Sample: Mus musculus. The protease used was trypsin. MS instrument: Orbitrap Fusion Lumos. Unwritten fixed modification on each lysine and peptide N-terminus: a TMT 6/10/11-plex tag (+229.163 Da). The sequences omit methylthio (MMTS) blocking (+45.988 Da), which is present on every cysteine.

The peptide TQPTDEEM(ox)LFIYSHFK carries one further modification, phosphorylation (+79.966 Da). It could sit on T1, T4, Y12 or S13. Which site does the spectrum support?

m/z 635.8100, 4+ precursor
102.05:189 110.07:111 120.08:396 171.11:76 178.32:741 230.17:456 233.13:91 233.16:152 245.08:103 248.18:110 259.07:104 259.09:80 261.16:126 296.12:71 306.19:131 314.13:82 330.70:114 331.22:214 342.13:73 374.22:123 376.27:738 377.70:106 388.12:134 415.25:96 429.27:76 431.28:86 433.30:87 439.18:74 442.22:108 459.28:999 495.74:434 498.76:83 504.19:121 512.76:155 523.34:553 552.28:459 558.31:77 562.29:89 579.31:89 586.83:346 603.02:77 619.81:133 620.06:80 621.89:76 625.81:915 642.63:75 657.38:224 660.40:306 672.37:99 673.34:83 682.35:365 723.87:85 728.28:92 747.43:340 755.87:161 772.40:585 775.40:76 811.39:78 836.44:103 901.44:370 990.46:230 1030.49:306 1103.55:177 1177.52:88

The site is Y12, and the peptide is written TQPTDEEM(ox)LFIY(ph)SHFK. Placement on Y12 fits y4^2 at 374.22 and y4 at 747.43; placement on S13 does not. The observation of y6^2 at 552.28, y7^2 at 625.81 and b5 at 772.40 is consistent with Y12 and inconsistent with T4. When tested against b2 at 459.28, y7^2 at 625.81 and b5 at 772.40, the placement at Y12 holds and the placement at T1 does not.

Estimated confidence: 0.99
Fragment matches: 459.28 [b2] | 625.81 [y7^2] | 376.27 [y1] | 772.40 [b5] | 523.34 [y2] | 552.28 [y6^2] | 230.17 [whole tag] | 495.74 [y5^2] | 120.08 [imm F] | 901.44 [b6] | 682.35 [y8^2] | 747.43 [y4] | 1030.49 [b7] | 660.40 [y3] | 990.46 [y5] | 657.38 [b4] | 331.22 [b1] | 102.05 [imm E] | 1103.55 [y6] | 755.87 [y9^2] | 233.16 [int(LF-CO)] | 619.81 [p-CH4SO^4] | 261.16 [int(LF)] | 374.22 [y4^2] | 504.19 [int(FIY(ph))] | 330.70 [y3^2] | 110.07 [imm H] | 245.08 [int(DE)] | 1177.52 [b8] | 431.28 [a2] | 723.87 [y9-CH4SO^2] | 673.34 [y8-H2O^2] | 314.13 [int(PTD)] | 259.09 [int(EE)] | 620.06 [p-CH4SO^4 isotope] | 811.39 [y10-H2O^2] | 296.12 [int(PTD-H2O)]